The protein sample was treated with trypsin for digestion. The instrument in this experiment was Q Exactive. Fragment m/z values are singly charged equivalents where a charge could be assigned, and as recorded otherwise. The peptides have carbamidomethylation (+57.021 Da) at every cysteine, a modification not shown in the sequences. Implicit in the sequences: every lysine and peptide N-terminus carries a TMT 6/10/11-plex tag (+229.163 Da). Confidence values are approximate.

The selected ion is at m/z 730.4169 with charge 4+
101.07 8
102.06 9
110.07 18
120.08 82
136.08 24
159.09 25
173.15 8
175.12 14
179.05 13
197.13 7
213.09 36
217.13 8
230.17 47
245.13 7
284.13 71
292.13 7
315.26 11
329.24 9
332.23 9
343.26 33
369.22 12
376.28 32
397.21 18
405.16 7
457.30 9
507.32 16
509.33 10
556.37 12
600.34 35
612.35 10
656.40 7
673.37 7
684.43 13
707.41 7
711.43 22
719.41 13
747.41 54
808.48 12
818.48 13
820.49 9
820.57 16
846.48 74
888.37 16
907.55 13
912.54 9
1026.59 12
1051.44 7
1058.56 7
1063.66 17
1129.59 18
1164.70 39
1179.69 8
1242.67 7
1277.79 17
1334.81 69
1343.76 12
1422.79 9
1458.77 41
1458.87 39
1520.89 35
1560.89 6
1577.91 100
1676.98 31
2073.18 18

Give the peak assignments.
y1 +K = 376.28, y3 +SK = 820.57, y5 +NE = 1063.66, y6 +T = 1164.70, y7 +I = 1277.79, y8 +G = 1334.81, y9 +W = 1520.89, y10 +G = 1577.91, y11 +V = 1676.98, y15 = 2073.18, b1 +I = 343.26, b3 +PC = 600.34, b4 +F = 747.41, b5 +V = 846.48, b7 +PD = 1058.56, b8 +A = 1129.59, b9 +L = 1242.67, y10-NH3 = 1560.89, a1 = 315.26, a4 = 719.41, a5 = 818.48, internal VP = 197.13, internal PD = 213.09, internal PDA = 284.13, internal PDAL = 397.21, internal PCF = 405.16, Imm-E = 102.06, Imm-F = 120.08, Imm-W = 159.09, cleaved tag = 230.17

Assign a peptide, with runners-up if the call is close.
IPCFVPDALVGWGITNESKK
Reliability: 99%

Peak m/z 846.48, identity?
That peak, m/z 846.48, is b5: the first 5 residues (IPCFV), charge 1+.

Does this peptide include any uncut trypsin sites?
Yes; the enzyme missed 1, after K19.

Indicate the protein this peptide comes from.
Nitrous-oxide reductase (nosZ, Q59105), residues 101 to 120.